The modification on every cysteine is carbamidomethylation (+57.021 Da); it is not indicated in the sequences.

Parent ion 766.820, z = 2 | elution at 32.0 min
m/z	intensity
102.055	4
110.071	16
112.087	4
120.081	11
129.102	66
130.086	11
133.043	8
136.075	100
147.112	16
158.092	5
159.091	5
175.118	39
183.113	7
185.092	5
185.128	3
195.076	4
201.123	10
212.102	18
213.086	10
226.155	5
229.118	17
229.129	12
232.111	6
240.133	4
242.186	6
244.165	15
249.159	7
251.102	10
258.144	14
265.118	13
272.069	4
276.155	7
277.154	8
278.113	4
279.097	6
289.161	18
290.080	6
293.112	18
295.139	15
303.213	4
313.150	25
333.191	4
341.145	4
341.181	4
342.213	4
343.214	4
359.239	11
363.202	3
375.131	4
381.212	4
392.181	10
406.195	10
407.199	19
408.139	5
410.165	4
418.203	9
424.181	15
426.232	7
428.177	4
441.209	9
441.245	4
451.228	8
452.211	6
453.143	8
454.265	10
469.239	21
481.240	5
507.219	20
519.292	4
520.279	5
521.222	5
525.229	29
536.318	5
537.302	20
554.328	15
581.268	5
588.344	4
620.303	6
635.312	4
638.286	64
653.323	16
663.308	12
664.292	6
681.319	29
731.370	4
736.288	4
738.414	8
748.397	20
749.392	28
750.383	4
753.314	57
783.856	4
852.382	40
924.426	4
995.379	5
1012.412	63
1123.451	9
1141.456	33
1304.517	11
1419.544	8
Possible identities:
* LDYECVDGYENR	very high, 99%
Molecular formula: C64H93N17O25S
Explained intensity: 42%
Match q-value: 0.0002
Precursor neutral mass: 1531.625 Da
Residues whose order the peaks leave open: none
Matched peaks: 102.055: Imm-E; 112.087: Imm-R-NH3; 133.043: Imm-C(cam); 136.075: Imm-Y; 158.092: y1-NH3; 175.118: y1; 201.123: a2; 229.118: b2; 289.161: y2; 375.131: internal CVD; 392.181: b3; 408.139: internal DYE; 418.203: y3; 453.143: internal YEC; 521.222: b4; 581.268: y4; 638.286: y5; 736.288: y6-NH3; 753.314: y6; 852.382: y7; 995.379: y8-NH3; 1012.412: y8; 1123.451: y9-H2O; 1141.456: y9; 1304.517: y10; 1419.544: y11

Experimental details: For digestion, trypsin was used. Data acquired on Q Exactive HF-X.